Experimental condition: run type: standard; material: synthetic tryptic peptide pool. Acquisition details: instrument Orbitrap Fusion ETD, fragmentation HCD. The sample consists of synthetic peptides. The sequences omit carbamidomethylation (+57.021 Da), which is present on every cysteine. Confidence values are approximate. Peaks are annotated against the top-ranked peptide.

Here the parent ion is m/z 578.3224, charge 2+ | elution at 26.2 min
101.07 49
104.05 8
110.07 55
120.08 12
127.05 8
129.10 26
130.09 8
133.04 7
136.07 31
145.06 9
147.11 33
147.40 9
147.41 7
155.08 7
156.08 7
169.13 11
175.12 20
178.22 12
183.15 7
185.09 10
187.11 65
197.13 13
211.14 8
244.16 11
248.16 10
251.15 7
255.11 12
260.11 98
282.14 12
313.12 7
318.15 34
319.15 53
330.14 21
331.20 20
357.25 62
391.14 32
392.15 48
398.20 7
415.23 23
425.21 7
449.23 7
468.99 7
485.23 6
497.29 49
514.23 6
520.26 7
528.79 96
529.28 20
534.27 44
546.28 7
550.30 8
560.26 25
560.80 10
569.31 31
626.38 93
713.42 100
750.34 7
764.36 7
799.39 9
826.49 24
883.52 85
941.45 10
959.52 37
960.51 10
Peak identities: 147.11 = y1+, 357.25 = y3+, 626.38 = y6+, 713.42 = y7+, 826.49 = y8+, 883.52 = y9+, 145.06 = b2+, 330.14 = b4+, 799.39 = b9+, 129.10 = y1-H2O+, 130.09 = y1-NH3+, 497.29 = y10-H2O++, 127.05 = b2-H2O+, 255.11 = b3-H2O+, 313.12 = b4-NH3+, 425.21 = b5-H2O+, 569.31 = p-H2O++, 101.07 = imm(Q)
ID: GSQGLSPATPLK
Confidence: high
Modifications: none
Theoretical neutral mass: 1154.6295 Da
Precursor error: +0.6 ppm
Share of listed intensity explained: 40%
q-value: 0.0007
Measured neutral mass: 1154.630 Da
Cleavage: one end was not made by the enzyme
Order not fixed by the main ion series: G1-S2, P7-T9, P10-L11